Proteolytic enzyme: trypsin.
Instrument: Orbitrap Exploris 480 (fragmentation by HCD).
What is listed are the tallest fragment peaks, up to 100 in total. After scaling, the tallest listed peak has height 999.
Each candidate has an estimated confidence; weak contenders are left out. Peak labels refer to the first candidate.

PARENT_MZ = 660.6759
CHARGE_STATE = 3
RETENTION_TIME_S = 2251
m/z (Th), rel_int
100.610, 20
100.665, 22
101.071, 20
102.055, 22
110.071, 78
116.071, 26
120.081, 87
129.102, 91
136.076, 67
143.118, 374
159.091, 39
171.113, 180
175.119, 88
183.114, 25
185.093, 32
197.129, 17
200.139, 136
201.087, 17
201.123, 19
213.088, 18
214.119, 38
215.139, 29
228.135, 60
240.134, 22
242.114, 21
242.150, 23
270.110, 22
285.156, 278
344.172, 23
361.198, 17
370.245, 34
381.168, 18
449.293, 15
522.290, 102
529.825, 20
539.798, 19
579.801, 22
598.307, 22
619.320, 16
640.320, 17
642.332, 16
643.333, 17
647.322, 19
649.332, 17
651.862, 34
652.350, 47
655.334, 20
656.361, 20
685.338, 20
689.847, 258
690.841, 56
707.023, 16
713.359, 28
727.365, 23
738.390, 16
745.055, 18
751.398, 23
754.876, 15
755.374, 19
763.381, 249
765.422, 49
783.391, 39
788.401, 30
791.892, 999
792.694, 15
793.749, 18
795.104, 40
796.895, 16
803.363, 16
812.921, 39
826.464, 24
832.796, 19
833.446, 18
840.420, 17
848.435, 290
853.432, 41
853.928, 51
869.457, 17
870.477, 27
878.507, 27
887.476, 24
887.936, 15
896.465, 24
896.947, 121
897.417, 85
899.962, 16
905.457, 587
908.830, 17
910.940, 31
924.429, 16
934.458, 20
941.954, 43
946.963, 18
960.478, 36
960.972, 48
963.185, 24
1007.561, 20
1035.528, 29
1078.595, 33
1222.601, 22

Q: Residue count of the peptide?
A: 17 amino acid residues.

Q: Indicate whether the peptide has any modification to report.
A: No, none.

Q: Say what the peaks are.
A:
* 175.12 = y_1 +R
* 361.20 = y_2 +W
* 788.40 = y_6
* 887.48 = y_7 +V
* 522.29 = y_8²⁺ +R
* 579.80 = y_9²⁺ +D
* 689.85 = y_11²⁺ +GY
* 763.38 = y_12²⁺ +F
* 791.89 = y_13²⁺ +G
* 848.44 = y_14²⁺ +L
* 905.46 = y_15²⁺ +N
* 171.11 = b_2 +AV
* 285.16 = b_3 +N
* 344.17 = y_2-NH3
* 869.46 = y_7-H2O
* 896.95 = y_15-NH3²⁺
* 143.12 = a_2
* 200.14 = internal NL-CO
* 214.12 = internal VN
* 228.14 = internal NL
* 102.06 = imm. E
* 120.08 = imm. F
* 136.08 = imm. Y
* 159.09 = imm. W

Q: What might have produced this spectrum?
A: AVNLGFGYDRVENALWR
Conf.: 99%

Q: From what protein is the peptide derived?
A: Lipolytic protein G-D-S-L family (Amuc_1022, B2UQW3), residues 167 to 183.

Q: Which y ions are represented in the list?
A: y1, y2, y6, y7, y8, y9, y11, y12, y13, y14 and y15.

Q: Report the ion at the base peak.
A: m/z 791.892 is due to y_13²⁺, that is, the last 13 residues (GFGYDRVENALWR), charge 2+.